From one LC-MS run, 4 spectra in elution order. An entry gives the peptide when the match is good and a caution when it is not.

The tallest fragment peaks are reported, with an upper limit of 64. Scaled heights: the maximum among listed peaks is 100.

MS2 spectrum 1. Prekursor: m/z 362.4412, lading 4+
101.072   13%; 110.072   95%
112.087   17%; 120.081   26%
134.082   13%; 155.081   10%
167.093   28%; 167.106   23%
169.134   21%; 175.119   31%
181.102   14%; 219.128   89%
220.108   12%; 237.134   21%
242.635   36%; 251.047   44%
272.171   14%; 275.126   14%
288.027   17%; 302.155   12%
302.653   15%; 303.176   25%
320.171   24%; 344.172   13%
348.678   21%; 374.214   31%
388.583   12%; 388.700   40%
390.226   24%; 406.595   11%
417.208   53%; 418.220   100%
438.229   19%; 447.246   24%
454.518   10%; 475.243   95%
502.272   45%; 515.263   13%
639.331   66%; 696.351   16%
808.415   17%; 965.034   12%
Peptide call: (+57.02)-RFGGPVHHQAQR
Chance of being right: 0.60
Other contenders: RFGGPVH(+57.02)HQAQR, probability 0.05
Too few site-determining ions to place the modification firmly.
Fragment ions (top candidate):
101.072 → Imm-Q
110.072 → Imm-H
112.087 → Imm-R-NH3
120.081 → Imm-F
155.081 → GP internal
175.119 → y1
181.102 → b2++
237.134 → VH internal
275.126 → HH internal
303.176 → y2
320.171 → y5++
344.172 → b2-NH3
374.214 → y3
388.700 → y6++
390.226 → a3
418.220 → b3
438.229 → y7++
447.246 → a4
475.243 → b4
502.272 → y4
515.263 → y9++
639.331 → y5
808.415 → b7

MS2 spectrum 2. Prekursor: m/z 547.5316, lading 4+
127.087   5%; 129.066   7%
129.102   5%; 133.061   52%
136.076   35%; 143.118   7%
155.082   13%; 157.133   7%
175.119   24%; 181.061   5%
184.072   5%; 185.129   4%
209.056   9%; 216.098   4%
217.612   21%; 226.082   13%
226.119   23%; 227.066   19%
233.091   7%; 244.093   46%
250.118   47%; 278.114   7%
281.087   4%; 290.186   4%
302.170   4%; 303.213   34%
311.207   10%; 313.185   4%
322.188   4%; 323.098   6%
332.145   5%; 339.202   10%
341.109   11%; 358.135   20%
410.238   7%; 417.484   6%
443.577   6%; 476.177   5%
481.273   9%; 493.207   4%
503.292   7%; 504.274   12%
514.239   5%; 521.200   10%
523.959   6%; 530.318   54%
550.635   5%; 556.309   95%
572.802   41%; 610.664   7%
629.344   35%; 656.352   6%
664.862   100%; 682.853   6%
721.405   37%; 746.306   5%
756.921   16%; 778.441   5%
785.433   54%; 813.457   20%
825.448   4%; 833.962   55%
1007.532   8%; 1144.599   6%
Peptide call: DQNYPGAIAIHH(+57.02)PNVAEKR
Chance of being right: 0.90
Matched intensity: 80% | Protein: Protease 1 (P15636)
Fragment ions:
127.087 → PG-CO internal
129.066 → GA internal
136.076 → Imm-Y
155.082 → PG internal
157.133 → AI-CO internal
175.119 → y1
185.129 → AI internal
216.098 → a2
226.082 → b2-H2O
226.119 → PGA internal
227.066 → b2-NH3
244.093 → b2
250.118 → NY-CO internal
278.114 → NY internal
303.213 → y2
313.185 → GAIA internal
322.188 → AIH internal
332.145 → HH(+57.02) internal
339.202 → PGAI internal
341.109 → b3-NH3
358.135 → b3
410.238 → PGAIA internal
443.577 → y11+++
481.273 → y12+++
493.207 → a4
503.292 → y4
504.274 → y8++
521.200 → b4
523.959 → y14+++
556.309 → y15+++
572.802 → y9++
610.664 → y16+++
629.344 → y10++
656.352 → y11-NH3++
664.862 → y11++
721.405 → y12++
746.306 → b7
756.921 → y13++
785.433 → y14++
813.457 → y7
825.448 → y15-NH3++
833.962 → y15++
1007.532 → y8
1144.599 → y9

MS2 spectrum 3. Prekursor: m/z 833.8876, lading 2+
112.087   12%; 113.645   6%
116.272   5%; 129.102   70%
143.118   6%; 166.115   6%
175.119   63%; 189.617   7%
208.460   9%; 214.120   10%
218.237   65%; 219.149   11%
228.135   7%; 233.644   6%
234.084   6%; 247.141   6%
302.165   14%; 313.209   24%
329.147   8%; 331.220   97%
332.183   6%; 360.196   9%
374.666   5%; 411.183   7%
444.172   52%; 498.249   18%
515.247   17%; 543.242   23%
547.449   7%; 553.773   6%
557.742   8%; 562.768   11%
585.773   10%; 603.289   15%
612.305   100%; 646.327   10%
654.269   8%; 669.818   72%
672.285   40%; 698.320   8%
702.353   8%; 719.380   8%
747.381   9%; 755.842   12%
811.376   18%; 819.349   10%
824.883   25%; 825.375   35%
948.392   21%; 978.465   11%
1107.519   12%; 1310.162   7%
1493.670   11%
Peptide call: (+57.02)-VGDDVEFEVSSDRR
Chance of being right: 0.90
Matched intensity: 73% | Protein: Cold shock domain-containing protein E1 (CSDE1, O75534)
Fragment ions:
112.087 → Imm-R-NH3
129.102 → a1
175.119 → y1
214.120 → b2
313.209 → y2-H2O
329.147 → b3
331.220 → y2
444.172 → b4
498.249 → y8++
515.247 → a5
543.242 → b5
562.768 → y9++
603.289 → y5-NH3
612.305 → y10++
654.269 → b6-H2O
669.818 → y11++
672.285 → b6
702.353 → y6-NH3
719.380 → y6
755.842 → y13++
819.349 → b7
824.883 → precursor-H2O++
825.375 → precursor-NH3++
948.392 → b8
978.465 → y8-NH3

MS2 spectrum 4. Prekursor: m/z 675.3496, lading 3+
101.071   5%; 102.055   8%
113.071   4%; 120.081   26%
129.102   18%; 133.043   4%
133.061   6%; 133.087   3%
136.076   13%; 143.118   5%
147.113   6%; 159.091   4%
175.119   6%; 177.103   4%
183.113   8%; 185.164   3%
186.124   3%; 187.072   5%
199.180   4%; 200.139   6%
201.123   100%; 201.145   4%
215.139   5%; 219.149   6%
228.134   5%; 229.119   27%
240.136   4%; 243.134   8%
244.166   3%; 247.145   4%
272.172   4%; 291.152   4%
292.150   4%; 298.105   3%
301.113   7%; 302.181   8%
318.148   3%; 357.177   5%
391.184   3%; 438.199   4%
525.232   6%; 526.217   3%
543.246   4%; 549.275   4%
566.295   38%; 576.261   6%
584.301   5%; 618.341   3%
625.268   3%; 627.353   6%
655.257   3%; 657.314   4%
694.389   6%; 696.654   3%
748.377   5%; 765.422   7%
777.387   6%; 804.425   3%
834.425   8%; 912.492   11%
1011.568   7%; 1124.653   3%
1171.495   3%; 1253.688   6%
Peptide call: DLEGENIEIVFAKPPD(-18.01)QK
Chance of being right: 0.75
Fragment ions:
101.071 → Imm-Q
102.055 → Imm-E
120.081 → Imm-F
129.102 → y1-H2O
147.113 → y1
187.072 → EG internal
200.139 → AK internal
201.123 → a2
215.139 → LE-CO internal
219.149 → VF-CO internal
228.134 → NI internal
229.119 → b2
243.134 → LE internal
247.145 → VF internal
301.113 → GEN internal
357.177 → ENI internal
526.217 → b5-H2O
549.275 → y5-NH3
566.295 → y5
618.341 → y11-H2O++
627.353 → y11++
694.389 → y6
765.422 → y7
912.492 → y8
1011.568 → y9
1124.653 → y10
1253.688 → y11

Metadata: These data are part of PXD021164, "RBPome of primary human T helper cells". organism=Homo sapiens. The sample: material: CD4+ T helper cells (TH0 culture); treatment: UV crosslinking; extract: oligo-dT RNA interactome capture eluate, RNase treated. Cleaved with trypsin. Instrument and fragmentation method: Q Exactive HF, HCD.